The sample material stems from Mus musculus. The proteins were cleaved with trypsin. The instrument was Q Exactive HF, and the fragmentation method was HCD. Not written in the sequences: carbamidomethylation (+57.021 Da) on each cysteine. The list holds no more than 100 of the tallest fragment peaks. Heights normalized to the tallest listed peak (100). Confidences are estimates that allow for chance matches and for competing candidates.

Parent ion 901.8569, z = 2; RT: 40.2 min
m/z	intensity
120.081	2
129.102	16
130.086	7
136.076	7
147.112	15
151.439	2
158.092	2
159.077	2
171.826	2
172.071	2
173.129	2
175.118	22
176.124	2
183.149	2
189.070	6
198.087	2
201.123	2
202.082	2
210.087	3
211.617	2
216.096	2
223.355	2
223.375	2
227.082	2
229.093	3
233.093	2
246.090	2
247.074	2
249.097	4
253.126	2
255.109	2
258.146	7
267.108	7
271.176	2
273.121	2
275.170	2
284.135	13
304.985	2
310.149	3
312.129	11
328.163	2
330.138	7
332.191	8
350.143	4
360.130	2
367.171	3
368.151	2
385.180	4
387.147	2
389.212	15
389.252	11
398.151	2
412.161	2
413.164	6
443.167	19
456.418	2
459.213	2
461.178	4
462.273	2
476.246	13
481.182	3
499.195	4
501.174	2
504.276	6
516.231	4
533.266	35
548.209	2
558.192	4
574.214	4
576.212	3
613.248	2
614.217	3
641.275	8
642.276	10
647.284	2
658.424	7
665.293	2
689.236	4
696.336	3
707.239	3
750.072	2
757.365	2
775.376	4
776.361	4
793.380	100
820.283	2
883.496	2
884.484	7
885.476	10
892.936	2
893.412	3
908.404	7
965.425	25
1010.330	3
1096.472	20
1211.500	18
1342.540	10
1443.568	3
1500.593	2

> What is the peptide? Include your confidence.
MGGGGTMN[Deamidated]MGDPYGSGGQK
Confidence in the match: very high

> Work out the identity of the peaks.
147.11,y(1) +K
275.17,y(2) +Q
332.19,y(3) +G
389.21,y(4) +G
476.25,y(5) +S
533.27,y(6) +G
696.34,y(7) +Y
793.38,y(8) +P
908.40,y(9) +D
965.43,y(10) +G
1096.47,y(11) +M
1211.50,y(12) +N[Deamidated]
1342.54,y(13) +M
1443.57,y(14) +T
1500.59,y(15) +G
189.07,b(2) +MG
246.09,b(3) +G
360.13,b(5) +GG
461.18,b(6) +T
707.24,b(8) +MN[Deamidated]
1010.33,b(11) +MGD
129.10,y(1)-H2O
130.09,y(1)-NH3
258.15,y(2)-NH3
459.21,y(5)-NH3
775.38,y(8)-H2O
776.36,y(8)-NH3
443.17,b(6)-H2O
574.21,b(7)-H2O
689.24,b(8)-H2O
820.28,b(9)-H2O
159.08,GT internal
172.07,GGG internal
198.09,GGT-H2O internal
202.08,GSG internal
216.10,GGT internal
229.09,GGGG internal
233.09,TM internal
247.07,MN[Deamidated] internal
330.14,SGGQ internal
136.08,Imm-Y

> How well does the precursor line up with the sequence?
The mass error is -4.3 ppm, as the calculated m/z is 901.8608.